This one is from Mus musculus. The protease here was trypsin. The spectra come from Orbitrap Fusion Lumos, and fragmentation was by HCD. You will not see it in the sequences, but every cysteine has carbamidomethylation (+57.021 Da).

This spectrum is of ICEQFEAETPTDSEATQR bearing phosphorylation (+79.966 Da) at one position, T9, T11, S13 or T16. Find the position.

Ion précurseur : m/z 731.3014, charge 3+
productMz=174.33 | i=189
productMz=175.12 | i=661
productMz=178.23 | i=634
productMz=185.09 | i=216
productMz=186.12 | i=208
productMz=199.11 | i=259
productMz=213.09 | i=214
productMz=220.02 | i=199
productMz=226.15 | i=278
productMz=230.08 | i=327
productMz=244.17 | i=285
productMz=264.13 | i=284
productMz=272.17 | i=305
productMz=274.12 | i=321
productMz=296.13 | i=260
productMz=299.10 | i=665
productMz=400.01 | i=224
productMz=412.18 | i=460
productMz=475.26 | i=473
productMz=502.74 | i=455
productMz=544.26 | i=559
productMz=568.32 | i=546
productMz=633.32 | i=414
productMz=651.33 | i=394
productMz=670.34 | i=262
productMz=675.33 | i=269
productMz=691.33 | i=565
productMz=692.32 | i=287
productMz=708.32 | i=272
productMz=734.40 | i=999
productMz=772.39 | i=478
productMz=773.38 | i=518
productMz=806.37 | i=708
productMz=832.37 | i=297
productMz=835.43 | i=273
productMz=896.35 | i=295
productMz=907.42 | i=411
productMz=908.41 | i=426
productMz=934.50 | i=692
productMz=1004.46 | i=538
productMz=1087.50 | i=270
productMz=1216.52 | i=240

Localized to T9: ICEQFEAET(+79.97)PTDSEATQR. The ion evidence from y9++ at 502.74, y8 at 907.42 and y9 at 1004.46 matches a modified T9 and not a modification on T11. When tested against y6 at 691.33, y7 at 806.37 and y9 at 1004.46, the placement at T9 holds and the placement at S13 does not. A modification at T9 accounts for y6 at 691.33, y7 at 806.37 and y9 at 1004.46, whereas one at T16 does not.

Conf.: very strong, 99%
Fragment assignments: 175.12 is y1 | 274.12 is b2 | 475.26 is y4 | 502.74 is y9++ | 544.26 is y10-H3PO4++ | 691.33 is y6 | 806.37 is y7 | 907.42 is y8 | 908.41 is y8 M+1 | 1004.46 is y9 | 1087.50 is y10-H3PO4